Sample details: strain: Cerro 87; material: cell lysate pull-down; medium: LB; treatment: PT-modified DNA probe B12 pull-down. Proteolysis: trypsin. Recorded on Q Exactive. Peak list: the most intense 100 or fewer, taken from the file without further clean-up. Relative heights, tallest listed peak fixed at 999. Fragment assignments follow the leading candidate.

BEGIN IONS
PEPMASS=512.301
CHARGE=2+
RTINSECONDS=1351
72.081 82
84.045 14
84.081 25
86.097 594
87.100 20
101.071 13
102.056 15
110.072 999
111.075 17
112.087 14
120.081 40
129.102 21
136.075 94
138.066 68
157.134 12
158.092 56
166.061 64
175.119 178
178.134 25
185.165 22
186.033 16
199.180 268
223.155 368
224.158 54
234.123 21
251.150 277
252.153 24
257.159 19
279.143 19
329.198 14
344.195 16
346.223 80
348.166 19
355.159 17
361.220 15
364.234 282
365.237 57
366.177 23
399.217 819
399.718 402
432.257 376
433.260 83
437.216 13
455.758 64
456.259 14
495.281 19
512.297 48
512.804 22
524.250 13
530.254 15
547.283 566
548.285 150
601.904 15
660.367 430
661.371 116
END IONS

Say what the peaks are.
110.07 → imm H
399.22 → y_7++
86.10 → imm L/I
547.28 → y_5+
660.37 → y_6+
399.72 → y_7++ isotope
432.26 → y_4+
223.16 → internal IH-CO
364.23 → b_3+
251.15 → internal IH
199.18 → a_2+
175.12 → y_1+
548.29 → y_5+ isotope
661.37 → y_6+ isotope
433.26 → y_4+ isotope
72.08 → imm V
346.22 → b_3-H2O+
455.76 → y_8++
365.24 → b_3+ isotope
158.09 → y_1-NH3+
224.16 → internal IH-CO isotope
512.30 → parent++
252.15 → internal IH isotope
366.18 → internal HID
87.10 → imm L/I isotope
257.16 → y_2-NH3+
111.08 → imm H isotope
344.20 → y_3-NH3+
530.25 → y_5-NH3+
361.22 → y_3+
456.26 → y_8++ isotope
112.09 → imm R-NH3
437.22 → internal HIDA

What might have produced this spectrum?
LIHIDASVR (99%)

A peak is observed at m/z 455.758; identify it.
The ion observed at m/z 455.758 is y_8++. It represents the last 8 residues (IHIDASVR), charge 2+.

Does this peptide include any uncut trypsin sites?
No, none.